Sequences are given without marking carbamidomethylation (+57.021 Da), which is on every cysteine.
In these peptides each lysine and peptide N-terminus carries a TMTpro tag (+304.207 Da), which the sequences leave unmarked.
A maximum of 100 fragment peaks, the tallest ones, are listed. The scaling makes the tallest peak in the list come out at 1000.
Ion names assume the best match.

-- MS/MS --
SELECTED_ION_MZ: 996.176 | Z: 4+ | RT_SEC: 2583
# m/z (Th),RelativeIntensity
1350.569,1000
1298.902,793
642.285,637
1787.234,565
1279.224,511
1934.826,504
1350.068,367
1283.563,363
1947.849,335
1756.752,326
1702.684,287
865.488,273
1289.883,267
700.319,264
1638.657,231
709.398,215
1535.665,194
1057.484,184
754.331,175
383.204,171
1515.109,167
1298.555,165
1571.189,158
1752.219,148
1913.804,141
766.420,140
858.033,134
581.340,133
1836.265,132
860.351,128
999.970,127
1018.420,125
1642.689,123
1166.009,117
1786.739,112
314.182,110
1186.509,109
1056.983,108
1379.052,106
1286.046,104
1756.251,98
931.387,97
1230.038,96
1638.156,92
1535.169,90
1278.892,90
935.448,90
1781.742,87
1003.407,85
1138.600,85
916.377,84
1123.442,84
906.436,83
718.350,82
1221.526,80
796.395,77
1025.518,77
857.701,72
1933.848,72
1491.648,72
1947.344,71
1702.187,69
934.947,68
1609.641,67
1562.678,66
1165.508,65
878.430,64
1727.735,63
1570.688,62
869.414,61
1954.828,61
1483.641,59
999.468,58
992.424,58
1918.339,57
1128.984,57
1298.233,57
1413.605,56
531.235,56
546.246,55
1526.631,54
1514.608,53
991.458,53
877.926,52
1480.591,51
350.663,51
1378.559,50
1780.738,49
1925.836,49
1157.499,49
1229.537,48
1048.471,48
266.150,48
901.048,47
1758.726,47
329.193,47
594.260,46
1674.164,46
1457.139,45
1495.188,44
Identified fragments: {"internal PPA": 266.15, "z3+H": 314.18, "y3": 329.19, "y7²⁺": 350.66, "z5+H": 531.24, "y5": 546.25, "c2": 581.34, "y13²⁺": 642.29, "y7": 700.32, "c3": 709.40, "c9²⁺": 718.35, "c4": 766.42, "c11²⁺": 796.40, "y8": 860.35, "c5": 865.49, "b12²⁺": 869.41, "c12²⁺": 877.93, "c12²⁺ iso1": 878.43, "c13²⁺": 906.44, "z9+H": 916.38, "y9": 931.39, "c14²⁺": 934.95, "c14²⁺ iso1": 935.45, "b6-NH3": 991.46, "c15²⁺": 999.47, "c15²⁺ iso1": 999.97, "z10+H": 1003.41, "y10": 1018.42, "c6": 1025.52, "b16²⁺": 1048.47, "c16²⁺": 1056.98, "c16²⁺ iso1": 1057.48, "c7": 1138.60, "c18²⁺": 1165.51, "c18²⁺ iso1": 1166.01, "y12": 1186.51, "c19²⁺": 1229.54, "c19²⁺ iso1": 1230.04, "y13": 1283.56, "b21²⁺": 1350.07, "b21²⁺ iso1": 1350.57, "z15+H": 1526.63}
Leading candidate: CVQGVCLCHVGYGGEDCGQEEPPASACPGGCGPR
Assignment confidence: confident
Close rivals: none close
Mods: only the fixed ones
Elemental formula: C154[13C]7H250N48[15N]2O56S6
Explained intensity: 43%
Bonds covered: 23 of 33
Source protein: Tenascin-X (TNXB, P22105)
Residues: 662-695
Measured neutral mass: 3980.675 Da
Residues the ladder does not order: C1-V2, C8-H9, V10-G11, C17-G18, P23-A24, P28-G29, G30-C31, G32-R34

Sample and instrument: The specimen is from Homo sapiens. Experimental condition: material: aortic valve leaflet; extract: guanidine HCl extract, glycopeptide enriched (HILIC-Z); multiplexed groups: control valve, noncalcified and calcified regions of diseased valve, pooled reference. The proteins underwent trypsin digestion. Instrument: Orbitrap Ascend (fragmentation by EThcD).